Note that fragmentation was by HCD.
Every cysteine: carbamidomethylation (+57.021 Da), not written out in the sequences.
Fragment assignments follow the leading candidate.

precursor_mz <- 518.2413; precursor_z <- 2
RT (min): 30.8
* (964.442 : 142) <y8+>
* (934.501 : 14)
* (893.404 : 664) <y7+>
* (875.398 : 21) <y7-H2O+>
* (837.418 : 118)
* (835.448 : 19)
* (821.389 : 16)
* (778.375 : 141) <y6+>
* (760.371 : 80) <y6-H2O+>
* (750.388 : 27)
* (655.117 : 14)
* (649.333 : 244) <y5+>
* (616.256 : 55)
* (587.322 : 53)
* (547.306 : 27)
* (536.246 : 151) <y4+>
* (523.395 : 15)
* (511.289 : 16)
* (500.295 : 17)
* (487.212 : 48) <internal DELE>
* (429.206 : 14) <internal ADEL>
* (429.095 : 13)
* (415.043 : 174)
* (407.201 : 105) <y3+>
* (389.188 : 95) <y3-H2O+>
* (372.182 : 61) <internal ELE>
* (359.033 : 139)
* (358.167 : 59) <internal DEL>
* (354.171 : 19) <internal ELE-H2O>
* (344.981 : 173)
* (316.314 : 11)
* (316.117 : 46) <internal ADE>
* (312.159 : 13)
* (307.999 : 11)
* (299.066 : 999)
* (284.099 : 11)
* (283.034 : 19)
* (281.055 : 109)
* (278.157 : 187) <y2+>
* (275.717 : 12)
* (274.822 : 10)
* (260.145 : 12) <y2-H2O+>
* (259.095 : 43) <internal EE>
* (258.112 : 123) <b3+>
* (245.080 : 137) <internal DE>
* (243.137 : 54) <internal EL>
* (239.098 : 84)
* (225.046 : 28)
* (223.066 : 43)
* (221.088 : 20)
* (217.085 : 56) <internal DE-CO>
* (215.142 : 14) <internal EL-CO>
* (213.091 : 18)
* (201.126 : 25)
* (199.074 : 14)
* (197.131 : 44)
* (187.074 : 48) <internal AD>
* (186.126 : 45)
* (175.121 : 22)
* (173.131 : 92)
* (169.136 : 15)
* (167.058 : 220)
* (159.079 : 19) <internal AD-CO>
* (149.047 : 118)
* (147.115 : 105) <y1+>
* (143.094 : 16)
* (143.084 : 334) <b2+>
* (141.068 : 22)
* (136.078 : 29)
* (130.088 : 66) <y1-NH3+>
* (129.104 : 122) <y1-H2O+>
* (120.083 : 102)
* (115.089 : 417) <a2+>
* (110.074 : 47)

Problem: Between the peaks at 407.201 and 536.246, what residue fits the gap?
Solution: The residue mass of glutamate (E) is 129.043, which matches the gap of 129.045.

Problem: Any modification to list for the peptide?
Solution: The answer is no.

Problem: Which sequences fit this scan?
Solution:
- AADELEEMK (99%)

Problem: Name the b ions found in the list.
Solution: b2 and b3.

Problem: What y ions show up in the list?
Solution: y1, y2, y3, y4, y5, y6, y7 and y8.

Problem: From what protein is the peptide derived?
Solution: Transcription elongation factor A protein-like 1 (TCEAL1, Q15170), residues 130 to 138.